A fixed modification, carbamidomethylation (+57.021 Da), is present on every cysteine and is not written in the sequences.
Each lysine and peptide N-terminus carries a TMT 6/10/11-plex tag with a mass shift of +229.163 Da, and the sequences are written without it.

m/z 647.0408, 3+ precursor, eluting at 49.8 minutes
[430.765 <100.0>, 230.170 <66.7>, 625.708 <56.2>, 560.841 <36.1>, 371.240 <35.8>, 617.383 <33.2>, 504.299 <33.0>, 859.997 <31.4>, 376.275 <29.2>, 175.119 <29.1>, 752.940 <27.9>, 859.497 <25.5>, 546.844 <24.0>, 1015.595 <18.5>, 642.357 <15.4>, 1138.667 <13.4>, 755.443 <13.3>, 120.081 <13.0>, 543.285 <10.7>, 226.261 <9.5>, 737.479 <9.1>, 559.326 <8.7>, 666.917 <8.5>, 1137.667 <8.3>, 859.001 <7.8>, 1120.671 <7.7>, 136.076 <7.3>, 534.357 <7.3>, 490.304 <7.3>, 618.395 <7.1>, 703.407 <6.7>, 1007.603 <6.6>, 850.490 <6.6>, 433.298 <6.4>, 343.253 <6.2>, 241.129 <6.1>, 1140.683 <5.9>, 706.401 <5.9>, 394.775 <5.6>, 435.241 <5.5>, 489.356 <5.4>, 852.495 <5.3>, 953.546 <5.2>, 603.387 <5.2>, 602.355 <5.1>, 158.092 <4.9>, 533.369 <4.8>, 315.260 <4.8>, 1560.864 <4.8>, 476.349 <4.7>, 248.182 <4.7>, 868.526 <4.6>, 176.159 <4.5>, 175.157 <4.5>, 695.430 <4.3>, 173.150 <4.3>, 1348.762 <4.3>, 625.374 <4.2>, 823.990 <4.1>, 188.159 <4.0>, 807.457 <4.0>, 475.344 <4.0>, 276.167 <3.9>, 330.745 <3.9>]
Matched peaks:
- immonium F, 120.081
- y_1-NH3, 158.092
- y_1, 175.119
- whole tag, 230.170
- y_3-CH4SO, 371.240
- b_4(2+), 430.765
- y_3, 435.241
- b_5(2+), 504.299
- y_5-CH4SO, 543.285
- b_6(2+), 560.841
- b_7(2+), 617.383
- parent-CH4SO(3+), 625.708
- y_6-CH4SO, 642.357
- b_8(2+), 666.917
- b_9(2+), 695.430
- b_10(2+), 752.940
- y_7-CH4SO, 755.443
- y_8-CH4SO, 868.526
- y_9-CH4SO, 1015.595
- b_6, 1120.671
Peptide call: TKGDFILVGDLM[Oxidation]R - firm
Precursor error: -0.4 ppm | Precursor neutral mass: 1938.101 Da | Order taken from the database: T1-D4, L11-M12

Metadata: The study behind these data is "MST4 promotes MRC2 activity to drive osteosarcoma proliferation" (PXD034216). The sample analysed here came from Homo sapiens. Conditions of this sample: strain: SaOS-2; material: osteosarcoma cells; tmt mix: MST4 overexpression and empty vector control, three replicates each. Digested with trypsin. Run on Orbitrap Fusion, fragmented with HCD.